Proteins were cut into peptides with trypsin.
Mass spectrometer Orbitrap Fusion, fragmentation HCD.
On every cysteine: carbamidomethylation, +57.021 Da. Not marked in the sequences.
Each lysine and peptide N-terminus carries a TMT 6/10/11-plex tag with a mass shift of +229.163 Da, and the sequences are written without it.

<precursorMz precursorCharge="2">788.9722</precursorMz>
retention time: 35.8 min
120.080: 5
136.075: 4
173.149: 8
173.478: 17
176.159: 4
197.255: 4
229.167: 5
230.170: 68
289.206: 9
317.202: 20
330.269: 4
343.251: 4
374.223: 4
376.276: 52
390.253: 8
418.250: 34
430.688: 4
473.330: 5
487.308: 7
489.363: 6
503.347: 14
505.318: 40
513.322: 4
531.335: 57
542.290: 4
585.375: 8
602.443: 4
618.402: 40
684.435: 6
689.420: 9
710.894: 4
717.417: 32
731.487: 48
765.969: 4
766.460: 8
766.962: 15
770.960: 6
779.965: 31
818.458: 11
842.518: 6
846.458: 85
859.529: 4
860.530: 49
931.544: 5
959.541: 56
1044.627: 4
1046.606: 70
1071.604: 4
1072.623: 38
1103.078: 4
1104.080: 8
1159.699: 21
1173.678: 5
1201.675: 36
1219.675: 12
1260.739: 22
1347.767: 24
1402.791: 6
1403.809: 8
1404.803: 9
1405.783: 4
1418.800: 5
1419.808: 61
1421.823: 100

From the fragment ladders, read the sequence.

At charge 2+, a precursor m/z of 788.9722 gives a neutral mass of 1575.930 Da.

We read the y series from the C-terminus, starting from water plus a proton (19.018):
y1 376.276: +357.258 = K(+229.16)
y2 505.318: +129.042 = E
y3 618.402: +113.084 = L/I
y4 731.487: +113.085 = L/I
y5 860.530: +129.043 = E
y6 1046.606: +186.076 = W
y7 1159.699: +113.093 = L/I
y8 1260.739: +101.040 = T
From the last y ion to the whole peptide (MH+): 316.20 = S with the terminal +229.16

Starting from a proton (1.007), the b series reads from the N-terminus:
b1 317.202: +316.195 = S with the terminal +229.16
b2 418.250: +101.048 = T
b3 531.335: +113.085 = L/I
b4 717.417: +186.082 = W
b5 846.458: +129.041 = E
b6 959.541: +113.083 = L/I
b7 1072.623: +113.082 = L/I
b8 1201.675: +129.052 = E
Remaining mass between the last b ion and MH+ - H2O: 357.25 = K(+229.16)

STLWELLEK matches; calculated mass 1575.928 Da. Note that the steps do not separate L from I.

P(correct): 99%
Interpreted peaks:
  846.458 b5
  1046.606 y6
  230.170 whole tag
  531.335 b3
  959.541 b6
  376.276 y1
  860.530 y5
  731.487 y4
  618.402 y3
  505.318 y2
  1072.623 b7
  1201.675 b8
  418.250 b2
  717.417 b4
  779.965 p-H2O 2+
  1260.739 y8
  1159.699 y7
  317.202 b1
  818.458 a5
  689.420 a4
  289.206 a1
  390.253 a2
  487.308 y2-H2O
  842.518 y5-H2O
  931.544 a6
  1173.678 a8
  1044.627 a7
  513.322 b3-H2O